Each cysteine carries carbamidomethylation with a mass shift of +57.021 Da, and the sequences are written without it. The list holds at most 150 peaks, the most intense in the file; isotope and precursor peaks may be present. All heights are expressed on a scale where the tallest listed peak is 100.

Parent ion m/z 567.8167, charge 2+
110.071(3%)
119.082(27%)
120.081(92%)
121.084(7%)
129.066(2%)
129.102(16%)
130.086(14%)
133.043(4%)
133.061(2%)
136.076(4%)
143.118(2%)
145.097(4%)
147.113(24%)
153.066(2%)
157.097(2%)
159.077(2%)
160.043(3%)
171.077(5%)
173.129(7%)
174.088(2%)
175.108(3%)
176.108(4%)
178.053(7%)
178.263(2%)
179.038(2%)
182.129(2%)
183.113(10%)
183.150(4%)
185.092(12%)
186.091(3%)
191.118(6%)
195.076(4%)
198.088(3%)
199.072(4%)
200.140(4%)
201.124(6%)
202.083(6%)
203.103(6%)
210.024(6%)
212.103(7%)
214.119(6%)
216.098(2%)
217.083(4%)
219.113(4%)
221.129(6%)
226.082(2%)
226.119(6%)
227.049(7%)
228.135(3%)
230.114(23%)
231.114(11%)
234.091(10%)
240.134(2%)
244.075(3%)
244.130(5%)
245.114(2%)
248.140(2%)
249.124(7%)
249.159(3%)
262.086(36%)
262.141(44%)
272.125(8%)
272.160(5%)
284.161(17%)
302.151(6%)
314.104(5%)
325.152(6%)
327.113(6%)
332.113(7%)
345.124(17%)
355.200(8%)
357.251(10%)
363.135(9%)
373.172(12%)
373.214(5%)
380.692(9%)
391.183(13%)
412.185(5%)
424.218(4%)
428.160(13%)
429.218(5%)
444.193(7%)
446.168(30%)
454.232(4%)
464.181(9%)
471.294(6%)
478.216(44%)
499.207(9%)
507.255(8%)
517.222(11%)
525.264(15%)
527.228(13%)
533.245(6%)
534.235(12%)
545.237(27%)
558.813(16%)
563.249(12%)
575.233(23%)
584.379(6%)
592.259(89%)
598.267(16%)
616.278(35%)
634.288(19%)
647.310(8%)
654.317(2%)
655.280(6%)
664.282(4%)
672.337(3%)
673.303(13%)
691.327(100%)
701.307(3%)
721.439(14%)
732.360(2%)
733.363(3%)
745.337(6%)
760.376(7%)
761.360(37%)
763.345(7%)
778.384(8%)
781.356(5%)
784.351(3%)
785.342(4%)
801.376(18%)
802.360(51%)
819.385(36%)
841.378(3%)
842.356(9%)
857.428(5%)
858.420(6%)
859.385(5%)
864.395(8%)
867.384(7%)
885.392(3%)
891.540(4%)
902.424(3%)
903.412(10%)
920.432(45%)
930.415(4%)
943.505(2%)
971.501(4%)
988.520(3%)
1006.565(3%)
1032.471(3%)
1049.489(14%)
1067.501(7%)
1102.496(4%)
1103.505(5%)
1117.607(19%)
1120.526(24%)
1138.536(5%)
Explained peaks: 761.360: b7-NH3, 147.113: y1, 558.813: p-H2O^2, 129.102: y1-H2O, 721.439: y6, 130.086: y1-NH3, 534.235: b5-NH3, 357.251: y3, 380.692: b7-H2O^2, 778.384: b7, 760.376: b7-H2O, 858.420: b8-NH3, 584.379: y5, 471.294: y4, 533.245: b5-H2O, 429.218: b8-H2O^2, 857.428: b8-H2O, 891.540: y8, 971.501: b9-NH3, 1006.565: y9, 110.071: imm H, 988.520: b9, 216.098: a2, 226.082: b2-H2O
Putative peptide: QDGLHLNPLK, probable
Calculated monoisotopic mass: 1133.6193 Da; Mass error: -0.4 ppm; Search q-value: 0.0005; Source protein: Protein CMSS1 (Cmss1, Q9CZT6); Residues: 219-228; Residues the ladder does not order: G3-L4, P8-L9

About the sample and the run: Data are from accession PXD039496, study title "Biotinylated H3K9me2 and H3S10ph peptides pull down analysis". The origin of the sample is Mus musculus. Sample conditions: strain: EGFP-SSC cell line; material: spermatogonial stem cell lysate; treatment: H3S10ph peptide bait; time: 48 h differentiation co-culture; extract: biotin-streptavidin peptide pull-down, on-bead digest. The sample was digested using trypsin. Analysis was carried out on Orbitrap Fusion Lumos. Fragment m/z values are singly charged equivalents where a charge could be assigned, and as recorded otherwise.